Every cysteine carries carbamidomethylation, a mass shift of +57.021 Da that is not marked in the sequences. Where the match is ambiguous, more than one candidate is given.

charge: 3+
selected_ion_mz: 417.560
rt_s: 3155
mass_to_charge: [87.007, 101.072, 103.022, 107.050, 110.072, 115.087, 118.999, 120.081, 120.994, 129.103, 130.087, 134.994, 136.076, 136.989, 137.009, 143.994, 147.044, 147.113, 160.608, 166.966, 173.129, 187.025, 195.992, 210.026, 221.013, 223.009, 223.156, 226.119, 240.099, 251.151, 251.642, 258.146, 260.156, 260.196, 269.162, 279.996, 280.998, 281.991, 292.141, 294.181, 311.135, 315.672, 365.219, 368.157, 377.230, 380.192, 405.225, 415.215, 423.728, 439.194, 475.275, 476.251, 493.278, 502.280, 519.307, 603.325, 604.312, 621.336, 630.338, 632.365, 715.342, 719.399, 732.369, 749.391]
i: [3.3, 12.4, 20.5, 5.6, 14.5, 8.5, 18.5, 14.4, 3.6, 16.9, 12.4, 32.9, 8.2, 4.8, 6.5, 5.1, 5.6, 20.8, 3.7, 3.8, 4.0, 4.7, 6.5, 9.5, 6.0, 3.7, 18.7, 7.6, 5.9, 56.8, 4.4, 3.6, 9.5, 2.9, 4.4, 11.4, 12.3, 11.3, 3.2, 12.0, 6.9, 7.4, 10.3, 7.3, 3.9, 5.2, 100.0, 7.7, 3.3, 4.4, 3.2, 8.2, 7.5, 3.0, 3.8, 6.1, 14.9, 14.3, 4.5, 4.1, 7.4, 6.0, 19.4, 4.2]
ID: HLPGPQQQAFK, high, 99%
Chemical formula: C57H87N17O15; Calculated monoisotopic mass: 1249.6568 Da
Peak identities:
m/z 101.07: imm(Q)
m/z 110.07: imm(H)
m/z 120.08: imm(F)
m/z 129.10: y1-H2O
m/z 130.09: y1-NH3
m/z 147.11: y1
m/z 223.16: a2
m/z 226.12: int(PQ)
m/z 251.15: b2
m/z 251.64: b5++
m/z 294.18: y2
m/z 315.67: b6++
m/z 365.22: y3
m/z 377.23: a4
m/z 380.19: int(PGPQ)
m/z 405.23: b4
m/z 415.22: y7-NH3++
m/z 423.73: y7++
m/z 476.25: y4-NH3
m/z 493.28: y4
m/z 502.28: b5
m/z 604.31: y5-NH3
m/z 621.34: y5
m/z 630.34: b6
m/z 732.37: y6-NH3
m/z 749.39: y6

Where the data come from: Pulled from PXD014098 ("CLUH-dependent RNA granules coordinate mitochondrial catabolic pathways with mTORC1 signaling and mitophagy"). The sample derives from Mus musculus. Proteins were digested with trypsin. The mass spectrometer used was Q Exactive, with HCD as the fragmentation method.